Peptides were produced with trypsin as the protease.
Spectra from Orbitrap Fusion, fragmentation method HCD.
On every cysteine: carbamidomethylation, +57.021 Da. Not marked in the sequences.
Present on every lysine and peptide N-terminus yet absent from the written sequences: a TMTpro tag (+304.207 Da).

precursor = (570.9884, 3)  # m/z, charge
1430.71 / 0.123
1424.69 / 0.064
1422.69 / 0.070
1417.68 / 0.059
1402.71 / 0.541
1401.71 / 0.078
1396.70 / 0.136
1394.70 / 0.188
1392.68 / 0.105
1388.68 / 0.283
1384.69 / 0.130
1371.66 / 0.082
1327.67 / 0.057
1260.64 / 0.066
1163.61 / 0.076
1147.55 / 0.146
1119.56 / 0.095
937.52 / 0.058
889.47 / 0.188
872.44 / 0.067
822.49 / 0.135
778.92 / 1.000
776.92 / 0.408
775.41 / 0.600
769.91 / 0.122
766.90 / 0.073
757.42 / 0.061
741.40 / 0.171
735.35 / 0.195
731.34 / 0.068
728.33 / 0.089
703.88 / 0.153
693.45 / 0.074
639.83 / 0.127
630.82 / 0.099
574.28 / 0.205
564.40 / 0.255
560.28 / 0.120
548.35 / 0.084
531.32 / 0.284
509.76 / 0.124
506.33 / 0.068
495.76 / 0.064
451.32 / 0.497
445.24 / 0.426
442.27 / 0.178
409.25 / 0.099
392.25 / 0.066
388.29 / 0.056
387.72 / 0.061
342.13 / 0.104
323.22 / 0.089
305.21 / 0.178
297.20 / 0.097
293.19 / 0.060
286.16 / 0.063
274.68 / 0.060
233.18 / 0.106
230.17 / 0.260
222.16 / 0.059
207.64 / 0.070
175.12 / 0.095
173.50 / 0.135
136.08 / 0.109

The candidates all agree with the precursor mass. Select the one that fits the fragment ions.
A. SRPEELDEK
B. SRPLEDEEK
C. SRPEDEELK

Chosen: C (SRPEDEELK).

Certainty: 0.99
Marked peaks:
| m/z | ion |
|---|---|
| 451.32 | y1 |
| 564.40 | y2 |
| 693.45 | y3 |
| 822.49 | y4 |
| 937.52 | y5 |
| 1163.61 | y7 |
| 392.25 | b1 |
| 548.35 | b2 |
| 274.68 | b2++ |
| 387.72 | b4++ |
| 889.47 | b5 |
| 445.24 | b5++ |
| 509.76 | b6++ |
| 1147.55 | b7 |
| 574.28 | b7++ |
| 1260.64 | b8 |
| 630.82 | b8++ |
| 531.32 | b2-NH3 |
| 757.42 | b4-NH3 |
| 872.44 | b5-NH3 |
| 1119.56 | a7 |
| 342.13 | PED internal |
| 305.21 | intact tag |